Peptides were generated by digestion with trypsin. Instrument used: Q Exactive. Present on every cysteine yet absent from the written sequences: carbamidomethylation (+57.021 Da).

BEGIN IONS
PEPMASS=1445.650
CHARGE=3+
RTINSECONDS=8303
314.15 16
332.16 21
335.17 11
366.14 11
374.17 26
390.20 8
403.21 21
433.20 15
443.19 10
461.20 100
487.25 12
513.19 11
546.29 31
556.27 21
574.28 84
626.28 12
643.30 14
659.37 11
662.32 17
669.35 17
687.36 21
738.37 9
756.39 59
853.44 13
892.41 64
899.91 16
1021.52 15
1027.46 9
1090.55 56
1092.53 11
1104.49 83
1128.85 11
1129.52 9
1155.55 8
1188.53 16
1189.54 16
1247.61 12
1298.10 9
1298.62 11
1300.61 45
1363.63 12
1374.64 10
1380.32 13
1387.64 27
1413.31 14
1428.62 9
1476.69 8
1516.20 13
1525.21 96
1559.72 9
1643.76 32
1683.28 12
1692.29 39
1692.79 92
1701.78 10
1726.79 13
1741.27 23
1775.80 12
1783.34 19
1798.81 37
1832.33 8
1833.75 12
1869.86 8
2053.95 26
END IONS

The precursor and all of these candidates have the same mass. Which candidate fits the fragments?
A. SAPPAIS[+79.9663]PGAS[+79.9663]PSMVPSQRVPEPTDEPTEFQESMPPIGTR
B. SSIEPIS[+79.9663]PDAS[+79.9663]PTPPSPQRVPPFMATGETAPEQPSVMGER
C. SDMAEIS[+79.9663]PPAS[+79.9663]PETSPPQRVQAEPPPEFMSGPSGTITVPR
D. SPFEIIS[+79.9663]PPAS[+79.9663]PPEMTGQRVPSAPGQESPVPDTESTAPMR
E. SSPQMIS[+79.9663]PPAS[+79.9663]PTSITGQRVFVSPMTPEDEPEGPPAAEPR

D. The b and y ion matches total 1 for A, 1 for B, 0 for C, 19 for D and 0 for E.

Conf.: confident
What each peak is: {"403.21": "y3 +PMR", "662.32": "y6 +STA", "892.41": "y8 +TE", "1104.49": "y10 +PD", "1300.61": "y12 +PV", "1387.64": "y13 +S", "1798.81": "y17", "899.91": "y17++", "1869.86": "y18 +A", "2053.95": "y20 +PS", "1027.46": "y20++", "1363.63": "y26++", "1476.69": "y28++ +PE", "1525.21": "y29++ +P", "1741.27": "y33++", "332.16": "b3 +SPF", "461.20": "b4 +E", "574.28": "b5 +I", "687.36": "b6 +I", "1516.20": "y29-H2O++", "1559.72": "y30-H3PO4++", "1643.76": "y32-H3PO4++", "1692.29": "y33-H3PO4++", "1832.33": "y35-H3PO4++", "314.15": "b3-H2O", "443.19": "b4-H2O", "556.27": "b5-H2O", "669.35": "b6-H2O", "756.39": "b7-H3PO4", "853.44": "b8-H3PO4", "1021.52": "b10-H3PO4", "1188.53": "b11-H3PO4", "433.20": "a4", "546.29": "a5", "659.37": "a6", "374.17": "int PFE", "390.20": "int FEI", "487.25": "int PFEI", "1189.54": "b11-H3PO4 M+1", "1692.79": "y33-H3PO4++ M+1"}